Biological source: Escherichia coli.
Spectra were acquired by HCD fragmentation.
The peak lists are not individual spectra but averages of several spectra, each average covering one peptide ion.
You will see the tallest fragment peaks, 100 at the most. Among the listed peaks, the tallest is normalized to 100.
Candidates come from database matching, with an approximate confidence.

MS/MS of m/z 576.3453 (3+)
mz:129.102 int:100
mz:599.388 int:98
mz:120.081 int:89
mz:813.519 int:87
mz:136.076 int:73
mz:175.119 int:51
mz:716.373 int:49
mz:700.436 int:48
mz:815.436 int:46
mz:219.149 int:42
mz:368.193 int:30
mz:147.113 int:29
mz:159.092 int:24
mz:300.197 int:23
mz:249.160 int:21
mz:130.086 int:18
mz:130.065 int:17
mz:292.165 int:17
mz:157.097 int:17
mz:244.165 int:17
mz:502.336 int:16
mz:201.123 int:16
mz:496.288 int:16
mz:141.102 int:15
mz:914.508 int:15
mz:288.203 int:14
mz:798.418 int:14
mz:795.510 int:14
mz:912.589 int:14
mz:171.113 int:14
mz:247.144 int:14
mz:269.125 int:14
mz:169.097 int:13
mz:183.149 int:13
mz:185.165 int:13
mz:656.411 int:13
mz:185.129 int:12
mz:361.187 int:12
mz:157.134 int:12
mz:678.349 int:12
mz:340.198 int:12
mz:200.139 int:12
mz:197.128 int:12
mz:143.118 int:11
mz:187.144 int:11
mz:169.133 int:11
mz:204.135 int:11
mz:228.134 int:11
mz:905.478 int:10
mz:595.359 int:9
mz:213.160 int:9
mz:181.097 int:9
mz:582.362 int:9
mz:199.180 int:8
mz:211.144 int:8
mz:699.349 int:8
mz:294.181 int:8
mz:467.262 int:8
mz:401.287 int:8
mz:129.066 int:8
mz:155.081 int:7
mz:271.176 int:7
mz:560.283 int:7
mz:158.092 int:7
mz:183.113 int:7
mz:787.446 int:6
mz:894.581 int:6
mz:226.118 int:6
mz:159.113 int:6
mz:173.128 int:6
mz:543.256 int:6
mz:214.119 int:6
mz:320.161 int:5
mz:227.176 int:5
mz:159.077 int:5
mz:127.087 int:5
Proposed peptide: GVYKPGNVVLTPTILR, probability 99%
PTMs: none
Molecular formula: C80H135N21O21
Source protein: Fructose-bisphosphate aldolase class 2 (fbaA, P0AB71)
Protein positions: 228-243
Protein's organism: Escherichia coli
Fragment ions:
- 129.102: a2
- 599.388: y5
- 813.519: y7
- 136.076: imm(Y)
- 175.119: y1
- 716.373: b7
- 700.436: y6
- 815.436: b8
- 368.193: internal PGNV
- 300.197: y5++
- 292.165: a3
- 157.097: b2
- 502.336: y4
- 914.508: b9
- 288.203: y2
- 798.418: b8-NH3
- 795.510: y7-H2O
- 912.589: y8
- 269.125: internal PGN
- 185.165: internal VL-CO
- 213.160: internal VL
- 582.362: y5-NH3
- 199.180: internal IL-CO
- 699.349: b7-NH3
- 467.262: internal PGNVV
- 401.287: y3
- 155.081: internal PG
- 271.176: y2-NH3
- 158.092: y1-NH3
- 787.446: a8
- 894.581: y8-H2O
- 214.119: internal NV
- 320.161: b3
- 227.176: internal IL
- 127.087: internal PG-CO